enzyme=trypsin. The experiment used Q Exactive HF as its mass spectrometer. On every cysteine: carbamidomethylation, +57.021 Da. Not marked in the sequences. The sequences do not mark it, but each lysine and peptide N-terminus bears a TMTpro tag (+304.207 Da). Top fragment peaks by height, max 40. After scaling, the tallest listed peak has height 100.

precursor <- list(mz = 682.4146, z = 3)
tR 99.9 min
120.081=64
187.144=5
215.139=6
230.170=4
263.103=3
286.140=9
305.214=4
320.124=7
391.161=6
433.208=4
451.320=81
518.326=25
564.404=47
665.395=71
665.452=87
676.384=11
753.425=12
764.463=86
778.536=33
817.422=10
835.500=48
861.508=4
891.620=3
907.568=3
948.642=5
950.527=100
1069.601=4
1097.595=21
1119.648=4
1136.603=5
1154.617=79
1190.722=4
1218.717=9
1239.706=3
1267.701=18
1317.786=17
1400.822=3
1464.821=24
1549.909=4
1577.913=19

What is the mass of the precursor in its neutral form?
2044.222 Da, obtained as 3 × (m/z − 1.00728).

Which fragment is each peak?
y1 +K = 451.320, y2 +I = 564.404, y3 +T = 665.452, y4 +I = 778.536, y5 +L = 891.620, y6 +G = 948.642, b2 +NV = 518.326, b3 +F = 665.395, b4 +V = 764.463, b5 +A = 835.500, b6 +D = 950.527, b7 +F = 1097.595, b8 +G = 1154.617, b9 +L = 1267.701, b8-H2O = 1136.603, a7 = 1069.601, a9 = 1239.706, IT-CO internal = 187.144, IT internal = 215.139, DF internal = 263.103, VAD internal = 286.140, DFG internal = 320.124, ADFG internal = 391.161, FVAD internal = 433.208, Imm-F = 120.081, tag ion = 305.214

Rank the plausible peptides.
NVFVADFGLITIK
ID confidence: near certain, 99%
Other candidates: none found

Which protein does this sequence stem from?
Vacuolar protein sorting 13 homolog A (Vps13a, A0A8I5ZVN0), residues 1224 to 1236 (shared; other genes: 1).